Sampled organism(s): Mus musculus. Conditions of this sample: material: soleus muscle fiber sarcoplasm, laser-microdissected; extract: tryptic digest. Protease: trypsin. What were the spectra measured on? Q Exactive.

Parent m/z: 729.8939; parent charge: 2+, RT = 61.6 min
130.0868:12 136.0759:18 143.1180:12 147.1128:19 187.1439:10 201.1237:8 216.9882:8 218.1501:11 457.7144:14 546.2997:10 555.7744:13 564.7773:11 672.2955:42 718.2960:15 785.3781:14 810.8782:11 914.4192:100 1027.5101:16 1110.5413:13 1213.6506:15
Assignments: y(1)-NH3 at 130.09 | y(1) at 147.11 | y(2)-NH3 at 201.12 | y(2) at 218.15 | b(7)^2+ at 457.71 | b(9)-H2O^2+ at 555.77 | b(9)^2+ at 564.78 | b(5) at 672.30 | b(6) at 785.38 | b(7) at 914.42 | b(8) at 1027.51 | b(9)-H2O at 1110.54
Putative peptide: [Carbamidomethyl]-RDIDDLELTLAK (55%) or RD[Carbamidomethyl]IDDLELTLAK (5%) or RDIDD[Carbamidomethyl]LELTLAK (5%) or RDID[Carbamidomethyl]DLELTLAK (5%)
These differ only in where the modification sits.
Neutral mass: 1457.773 Da